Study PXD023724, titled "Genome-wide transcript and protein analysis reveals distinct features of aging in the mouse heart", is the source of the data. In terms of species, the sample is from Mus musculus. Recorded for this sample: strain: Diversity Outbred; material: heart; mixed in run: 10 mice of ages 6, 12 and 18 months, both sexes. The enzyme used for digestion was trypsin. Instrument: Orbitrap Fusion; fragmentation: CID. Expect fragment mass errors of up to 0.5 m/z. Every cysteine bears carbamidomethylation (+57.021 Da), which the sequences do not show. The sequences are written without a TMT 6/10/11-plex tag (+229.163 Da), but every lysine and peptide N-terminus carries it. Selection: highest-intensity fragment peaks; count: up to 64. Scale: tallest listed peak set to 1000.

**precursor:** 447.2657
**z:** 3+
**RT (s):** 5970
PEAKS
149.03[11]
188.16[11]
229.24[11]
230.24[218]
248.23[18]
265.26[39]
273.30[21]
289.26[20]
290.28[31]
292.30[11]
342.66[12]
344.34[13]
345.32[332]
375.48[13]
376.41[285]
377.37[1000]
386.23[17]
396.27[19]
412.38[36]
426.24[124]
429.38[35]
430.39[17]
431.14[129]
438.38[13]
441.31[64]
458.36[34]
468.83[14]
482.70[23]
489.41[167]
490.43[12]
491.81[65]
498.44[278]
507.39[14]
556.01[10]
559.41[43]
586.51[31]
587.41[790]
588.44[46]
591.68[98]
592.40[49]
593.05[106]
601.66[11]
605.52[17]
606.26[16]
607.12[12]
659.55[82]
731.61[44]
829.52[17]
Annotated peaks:
376.41: y1
489.41: y2
498.44: y6 2+
458.36: b2
559.41: b3
426.24: b5 2+
482.70: b6 2+
490.43: y2 13C
Ranking:
1. DLTEYLK (confidence 95%)
PTMs: only the fixed ones; Precursor mass error: -3.6 ppm; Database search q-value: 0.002; Order not shown by the fragments: E4-Y5